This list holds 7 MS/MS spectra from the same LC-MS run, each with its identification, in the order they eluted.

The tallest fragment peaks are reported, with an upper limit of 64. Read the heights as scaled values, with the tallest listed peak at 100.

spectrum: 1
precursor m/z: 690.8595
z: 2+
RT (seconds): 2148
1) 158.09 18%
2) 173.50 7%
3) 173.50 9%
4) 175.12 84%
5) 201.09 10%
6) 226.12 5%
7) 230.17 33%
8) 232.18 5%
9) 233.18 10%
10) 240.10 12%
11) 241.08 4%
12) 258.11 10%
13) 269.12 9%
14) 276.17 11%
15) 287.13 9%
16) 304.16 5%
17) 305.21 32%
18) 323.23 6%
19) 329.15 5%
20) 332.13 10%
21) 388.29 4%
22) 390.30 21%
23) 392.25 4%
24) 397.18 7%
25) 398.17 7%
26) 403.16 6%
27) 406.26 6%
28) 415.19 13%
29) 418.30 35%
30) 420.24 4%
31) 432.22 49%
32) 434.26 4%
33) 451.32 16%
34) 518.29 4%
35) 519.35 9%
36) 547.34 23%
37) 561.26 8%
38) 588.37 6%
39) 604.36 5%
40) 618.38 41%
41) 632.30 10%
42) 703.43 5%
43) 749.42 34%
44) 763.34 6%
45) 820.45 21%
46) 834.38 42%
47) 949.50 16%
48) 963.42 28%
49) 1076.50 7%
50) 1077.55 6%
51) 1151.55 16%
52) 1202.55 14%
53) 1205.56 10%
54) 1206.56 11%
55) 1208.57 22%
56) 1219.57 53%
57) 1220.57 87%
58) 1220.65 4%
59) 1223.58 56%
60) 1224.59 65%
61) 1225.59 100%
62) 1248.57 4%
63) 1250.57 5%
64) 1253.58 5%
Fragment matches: 158.09 is y1-NH3, 175.12 is y1, 287.13 is y2-NH3, 304.16 is y2, 305.21 is whole tag, 329.15 is int AEQ, 332.13 is int EAM, 390.30 is a1, 403.16 is int EAMA, 415.19 is y3-NH3, 418.30 is b1, 432.22 is y3, 519.35 is a2, 547.34 is b2, 561.26 is y4, 618.38 is b3, 632.30 is y5, 749.42 is b4, 763.34 is y6, 820.45 is b5, 834.38 is y7, 949.50 is b6, 963.42 is y8, 1077.55 is b7
Putative peptide: [+304.2071]-IEAMAEQER
Estimated confidence: confident, 99%
Cleavages seen: 8 of 8
Residues whose order the peaks leave open: none

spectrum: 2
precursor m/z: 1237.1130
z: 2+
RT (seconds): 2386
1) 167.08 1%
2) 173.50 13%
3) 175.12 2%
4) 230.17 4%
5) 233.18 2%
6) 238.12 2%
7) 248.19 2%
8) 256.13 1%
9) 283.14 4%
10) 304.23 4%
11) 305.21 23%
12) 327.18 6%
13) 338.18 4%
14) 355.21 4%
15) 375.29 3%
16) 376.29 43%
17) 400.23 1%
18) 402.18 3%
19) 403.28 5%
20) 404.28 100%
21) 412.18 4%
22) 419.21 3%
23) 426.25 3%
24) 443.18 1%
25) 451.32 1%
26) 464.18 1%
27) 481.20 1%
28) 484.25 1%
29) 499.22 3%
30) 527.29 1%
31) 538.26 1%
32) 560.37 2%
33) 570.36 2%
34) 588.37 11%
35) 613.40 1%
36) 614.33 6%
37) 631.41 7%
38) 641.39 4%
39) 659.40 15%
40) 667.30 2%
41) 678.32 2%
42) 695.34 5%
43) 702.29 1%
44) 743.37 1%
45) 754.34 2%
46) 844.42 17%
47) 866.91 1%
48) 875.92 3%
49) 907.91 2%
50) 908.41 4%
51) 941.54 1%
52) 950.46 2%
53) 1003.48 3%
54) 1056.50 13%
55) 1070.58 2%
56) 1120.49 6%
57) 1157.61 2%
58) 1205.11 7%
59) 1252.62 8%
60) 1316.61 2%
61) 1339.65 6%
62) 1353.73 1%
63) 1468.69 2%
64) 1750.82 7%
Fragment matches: 175.12 is y1, 238.12 is int PSA-H2O, 256.13 is int PSA, 283.14 is int PGQ, 305.21 is whole tag, 355.21 is y3-CH4SO, 376.29 is a1, 402.18 is y3-NH3, 404.28 is b1, 412.18 is int PGQE, 419.21 is y3, 426.25 is y4-CH4SO, 443.18 is int PDTE, 499.22 is int PGQES, 527.29 is y5-CH4SO, 538.26 is int PSAPGQ, 560.37 is a3, 570.36 is b3-H2O, 588.37 is b3, 614.33 is y6-CH4SO, 631.41 is a4, 641.39 is b4-H2O, 659.40 is b4, 678.32 is y6, 743.37 is y7-CH4SO, 844.42 is y8-CH4SO, 875.92 is y17-CH4SO^2, 907.91 is y17^2, 908.41 is y8, 941.54 is b7, 1056.50 is y10-CH4SO, 1070.58 is b8, 1120.49 is y10, 1157.61 is b9, 1205.11 is parent-CH4SO^2, 1252.62 is y12-CH4SO, 1316.61 is y12, 1339.65 is y13-CH4SO, 1353.73 is b11, 1468.69 is y14-CH4SO, 1750.82 is y17-CH4SO
Putative peptide: [+304.2071]-VPSAPGQESPVPDTESTAPM[+15.9949]R
Estimated confidence: confident, 99%
Cleavages seen: 11 of 20
Residues whose order the peaks leave open: P2-S3, P5-Q7, P10-V11, P12-D13, T14-E15, S16-A18, P19-M20

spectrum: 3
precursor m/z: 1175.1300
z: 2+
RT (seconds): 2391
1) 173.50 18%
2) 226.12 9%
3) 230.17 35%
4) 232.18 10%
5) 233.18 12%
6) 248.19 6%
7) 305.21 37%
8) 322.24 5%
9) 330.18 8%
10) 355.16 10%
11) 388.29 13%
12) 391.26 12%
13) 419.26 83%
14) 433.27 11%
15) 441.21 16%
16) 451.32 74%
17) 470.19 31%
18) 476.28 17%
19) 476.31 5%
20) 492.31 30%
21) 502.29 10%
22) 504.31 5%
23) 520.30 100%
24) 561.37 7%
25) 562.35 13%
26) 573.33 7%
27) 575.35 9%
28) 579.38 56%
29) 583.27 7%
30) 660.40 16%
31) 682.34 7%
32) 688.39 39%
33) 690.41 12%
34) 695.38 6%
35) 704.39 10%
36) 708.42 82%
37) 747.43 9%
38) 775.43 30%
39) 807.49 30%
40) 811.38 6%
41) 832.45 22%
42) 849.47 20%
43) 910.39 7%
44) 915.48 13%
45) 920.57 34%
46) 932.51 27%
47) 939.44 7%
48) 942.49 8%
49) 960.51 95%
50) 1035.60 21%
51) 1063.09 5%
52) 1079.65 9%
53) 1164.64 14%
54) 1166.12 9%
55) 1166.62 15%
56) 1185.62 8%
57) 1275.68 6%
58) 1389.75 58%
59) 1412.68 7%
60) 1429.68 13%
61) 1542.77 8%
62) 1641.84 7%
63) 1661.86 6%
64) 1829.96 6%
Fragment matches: 226.12 is int QP, 305.21 is whole tag, 355.16 is int PQE, 391.26 is a1, 419.26 is b1, 441.21 is int PASGQ, 451.32 is y1, 470.19 is int PQED, 492.31 is a2, 502.29 is b2-H2O, 520.30 is b2, 561.37 is y2-H2O, 562.35 is y2-NH3, 579.38 is y2, 583.27 is int PQEDL, 660.40 is a4, 682.34 is int PQEDLV, 688.39 is b4, 690.41 is y3-H2O, 695.38 is y9^2, 708.42 is y3, 747.43 is a5, 775.43 is b5, 807.49 is y4, 832.45 is b6, 915.48 is y14^2, 920.57 is y5, 932.51 is a7, 942.49 is b7-H2O, 960.51 is b7, 1035.60 is y6, 1164.64 is y7, 1166.12 is parent-H2O^2, 1166.62 is parent-NH3^2, 1185.62 is b9, 1275.68 is y8-NH3, 1389.75 is y9, 1429.68 is b11, 1542.77 is b12, 1641.84 is b13, 1661.86 is y12, 1829.96 is y14
Putative peptide: [+304.2071]-NTPASGQPQEDLVEQK[+304.2071]
Estimated confidence: confident, 99%
Cleavages seen: 13 of 15
From protein: Complement factor I (Cfi, Q9WUW3)
Organism: Rattus norvegicus
Residues whose order the peaks leave open: P3-A4, P8-Q9

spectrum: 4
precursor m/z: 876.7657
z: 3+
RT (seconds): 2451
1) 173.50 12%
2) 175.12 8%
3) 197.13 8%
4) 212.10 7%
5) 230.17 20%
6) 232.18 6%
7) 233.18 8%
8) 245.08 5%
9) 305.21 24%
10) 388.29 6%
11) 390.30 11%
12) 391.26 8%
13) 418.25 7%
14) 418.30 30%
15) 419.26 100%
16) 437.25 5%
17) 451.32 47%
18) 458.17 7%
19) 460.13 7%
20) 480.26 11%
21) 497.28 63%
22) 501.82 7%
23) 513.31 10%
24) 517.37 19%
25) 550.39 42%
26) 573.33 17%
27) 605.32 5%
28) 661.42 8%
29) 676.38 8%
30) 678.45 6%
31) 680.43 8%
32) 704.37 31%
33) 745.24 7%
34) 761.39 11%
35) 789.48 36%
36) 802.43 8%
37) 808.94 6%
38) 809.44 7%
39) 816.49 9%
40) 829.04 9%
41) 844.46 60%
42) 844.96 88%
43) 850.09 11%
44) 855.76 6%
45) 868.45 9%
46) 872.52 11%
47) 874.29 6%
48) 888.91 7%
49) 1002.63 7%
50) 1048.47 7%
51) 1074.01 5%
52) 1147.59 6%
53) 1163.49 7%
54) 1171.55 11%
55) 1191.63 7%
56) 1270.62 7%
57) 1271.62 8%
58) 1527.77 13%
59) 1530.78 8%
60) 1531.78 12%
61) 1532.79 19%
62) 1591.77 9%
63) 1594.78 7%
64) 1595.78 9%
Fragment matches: 305.21 is whole tag, 391.26 is a1, 419.26 is b1, 451.32 is y1, 550.39 is y2, 573.33 is b3, 661.42 is y3-NH3, 676.38 is a4, 678.45 is y3, 704.37 is b4, 761.39 is b5, 789.48 is y4-NH3, 1002.63 is y6-CH4SO
Putative peptide: [+304.2071]-NPGMGNGDDEAAELM[+15.9949]QQVK[+304.2071]
Estimated confidence: probable, 90%
Cleavages seen: 7 of 18
From protein: Microtubule-associated protein RP/EB family member 1 (Mapre1, Q66HR2)
Organism: Rattus norvegicus
Residues whose order the peaks leave open: P2-G3, N6-Q16

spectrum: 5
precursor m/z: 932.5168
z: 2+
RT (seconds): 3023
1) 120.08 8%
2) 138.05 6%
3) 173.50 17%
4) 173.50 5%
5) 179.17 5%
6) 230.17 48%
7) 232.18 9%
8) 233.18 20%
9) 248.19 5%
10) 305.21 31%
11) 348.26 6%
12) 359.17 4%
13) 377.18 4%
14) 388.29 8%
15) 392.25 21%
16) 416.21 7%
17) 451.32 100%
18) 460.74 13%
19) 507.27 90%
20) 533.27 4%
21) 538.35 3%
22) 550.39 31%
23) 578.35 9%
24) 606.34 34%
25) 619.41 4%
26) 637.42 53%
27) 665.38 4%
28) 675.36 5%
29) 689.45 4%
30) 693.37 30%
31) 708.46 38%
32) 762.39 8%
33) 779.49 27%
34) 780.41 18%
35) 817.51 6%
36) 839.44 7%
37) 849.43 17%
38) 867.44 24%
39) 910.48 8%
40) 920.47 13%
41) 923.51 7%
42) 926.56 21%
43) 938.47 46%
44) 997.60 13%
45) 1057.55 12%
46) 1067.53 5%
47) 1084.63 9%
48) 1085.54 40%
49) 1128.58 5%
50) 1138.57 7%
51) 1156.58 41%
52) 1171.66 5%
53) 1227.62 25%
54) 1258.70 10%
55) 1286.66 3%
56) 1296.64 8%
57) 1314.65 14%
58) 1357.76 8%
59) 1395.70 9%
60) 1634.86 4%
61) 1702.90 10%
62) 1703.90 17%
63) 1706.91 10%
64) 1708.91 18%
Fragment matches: 120.08 is immonium F, 305.21 is whole tag, 377.18 is int SAFA, 392.25 is b1, 451.32 is y1, 507.27 is b2, 550.39 is y2, 578.35 is a3, 606.34 is b3, 619.41 is y3-H2O, 637.42 is y3, 665.38 is a4, 675.36 is b4-H2O, 693.37 is b4, 708.46 is y4, 762.39 is b5-H2O, 779.49 is y5, 780.41 is b5, 839.44 is a6, 849.43 is b6-H2O, 867.44 is b6, 910.48 is a7, 920.47 is b7-H2O, 923.51 is parent-H2O^2, 926.56 is y6, 938.47 is b7, 997.60 is y7, 1057.55 is a8, 1067.53 is b8-H2O, 1084.63 is y8, 1085.54 is b8, 1128.58 is a9, 1138.57 is b9-H2O, 1156.58 is b9, 1171.66 is y9, 1227.62 is b10, 1258.70 is y10, 1286.66 is a11, 1296.64 is b11-H2O, 1314.65 is b11, 1357.76 is y11, 1395.70 is b12-H2O
Putative peptide: [+304.2071]-SDVSSSAFAASVK[+304.2071]
Estimated confidence: confident, 99%
Cleavages seen: 12 of 12
From protein: Huntingtin (Htt, P51111)
Organism: Rattus norvegicus
Residues whose order the peaks leave open: none

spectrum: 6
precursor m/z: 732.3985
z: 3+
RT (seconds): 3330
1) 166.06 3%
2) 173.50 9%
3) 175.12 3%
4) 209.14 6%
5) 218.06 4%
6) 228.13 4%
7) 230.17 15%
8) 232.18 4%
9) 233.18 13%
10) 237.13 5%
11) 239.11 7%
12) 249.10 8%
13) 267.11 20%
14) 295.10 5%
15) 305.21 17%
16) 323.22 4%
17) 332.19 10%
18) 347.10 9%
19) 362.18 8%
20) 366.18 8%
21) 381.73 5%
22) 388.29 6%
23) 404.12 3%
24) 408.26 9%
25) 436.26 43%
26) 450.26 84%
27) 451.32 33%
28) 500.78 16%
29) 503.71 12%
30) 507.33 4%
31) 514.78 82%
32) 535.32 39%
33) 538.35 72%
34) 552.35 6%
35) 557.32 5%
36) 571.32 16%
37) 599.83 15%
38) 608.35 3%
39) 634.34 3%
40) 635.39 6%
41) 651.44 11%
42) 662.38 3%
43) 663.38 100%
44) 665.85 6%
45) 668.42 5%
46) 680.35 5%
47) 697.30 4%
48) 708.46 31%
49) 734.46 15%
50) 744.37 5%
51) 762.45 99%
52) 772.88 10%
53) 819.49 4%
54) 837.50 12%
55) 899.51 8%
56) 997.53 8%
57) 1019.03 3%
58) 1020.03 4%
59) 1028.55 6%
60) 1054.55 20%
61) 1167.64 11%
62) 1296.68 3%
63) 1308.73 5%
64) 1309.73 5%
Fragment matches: 209.14 is int VH-CO, 218.06 is int GC[+57.0215], 228.13 is int VQ, 237.13 is int VH, 239.11 is int HE-CO, 249.10 is int HE-H2O, 267.11 is int HE, 305.21 is whole tag, 347.10 is int GC[+57.0215]E, 366.18 is int VHE, 404.12 is int GC[+57.0215]EG, 408.26 is a1, 436.26 is b1, 450.26 is b5^2, 451.32 is y1, 507.33 is a2, 514.78 is b6^2, 535.32 is b2, 538.35 is y2, 571.32 is b7^2, 599.83 is b8^2, 635.39 is a3, 651.44 is y3, 663.38 is b3, 708.46 is y4, 734.46 is a4, 744.37 is b10^2, 762.45 is b4, 772.88 is b11^2, 819.49 is y5-H2O, 837.50 is y5, 899.51 is b5, 997.53 is y6, 1028.55 is b6, 1054.55 is y7, 1167.64 is y8, 1296.68 is y9
Putative peptide: [+304.2071]-MVQVHELGC[+57.0215]EGISK[+304.2071]
Estimated confidence: confident, 99%
Cleavages seen: 13 of 13
From protein: Protein transport protein SEC23 (Sec23a, F7F6X6)
Organism: Rattus norvegicus
Residues whose order the peaks leave open: none

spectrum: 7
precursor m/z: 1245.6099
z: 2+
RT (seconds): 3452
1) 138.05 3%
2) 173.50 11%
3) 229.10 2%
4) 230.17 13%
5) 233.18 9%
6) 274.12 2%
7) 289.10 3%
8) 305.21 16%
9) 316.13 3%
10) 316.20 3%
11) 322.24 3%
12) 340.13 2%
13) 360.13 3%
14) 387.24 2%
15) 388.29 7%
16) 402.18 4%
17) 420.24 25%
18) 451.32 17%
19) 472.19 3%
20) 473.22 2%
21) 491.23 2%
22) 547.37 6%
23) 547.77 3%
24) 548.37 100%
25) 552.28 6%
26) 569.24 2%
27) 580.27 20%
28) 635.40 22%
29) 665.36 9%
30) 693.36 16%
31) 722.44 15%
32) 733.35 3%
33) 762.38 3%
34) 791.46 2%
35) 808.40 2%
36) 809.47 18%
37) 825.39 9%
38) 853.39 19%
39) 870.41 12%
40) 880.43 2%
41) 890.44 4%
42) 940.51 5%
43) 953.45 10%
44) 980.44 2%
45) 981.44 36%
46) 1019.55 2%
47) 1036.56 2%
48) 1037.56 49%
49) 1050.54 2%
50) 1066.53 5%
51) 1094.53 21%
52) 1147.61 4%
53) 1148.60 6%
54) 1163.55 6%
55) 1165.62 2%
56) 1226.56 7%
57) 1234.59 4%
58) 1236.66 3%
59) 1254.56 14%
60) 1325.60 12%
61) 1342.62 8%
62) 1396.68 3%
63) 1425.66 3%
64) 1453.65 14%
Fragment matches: 229.10 is int PM, 274.12 is int C[+57.0215]L, 289.10 is int C[+57.0215]Q, 305.21 is whole tag, 316.13 is int PMS, 360.13 is int C[+57.0215]AQ, 402.18 is int LC[+57.0215]Q, 420.24 is b1, 451.32 is y1, 473.22 is int QLC[+57.0215]A, 548.37 is y2, 552.28 is a2, 580.27 is b2, 635.40 is y3, 665.36 is a3, 693.36 is b3, 722.44 is y4, 791.46 is y5-H2O, 809.47 is y5, 825.39 is a4, 853.39 is b4, 890.44 is y13-H2O^2, 940.51 is y6, 953.45 is a5, 981.44 is b5, 1019.55 is y7-H2O, 1037.56 is y7, 1066.53 is a6, 1094.53 is b6, 1147.61 is y8-H2O, 1148.60 is y8-NH3, 1165.62 is y8, 1226.56 is a7, 1236.66 is y9, 1254.56 is b7, 1325.60 is b8, 1396.68 is y10, 1425.66 is a9, 1453.65 is b9
Putative peptide: [+304.2071]-DC[+57.0215]LC[+57.0215]QLC[+57.0215]AQPMSSSPK[+304.2071]
Estimated confidence: confident, 99%
Cleavages seen: 15 of 15
From protein: Actin-binding LIM protein 1 (Ablim1, A0A8I5Y6A1)
Organism: Rattus norvegicus
Residues whose order the peaks leave open: none

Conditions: The biological material was derived from Rattus norvegicus. Protein cleavage by trypsin. Spectra were recorded on Orbitrap Fusion using HCD fragmentation.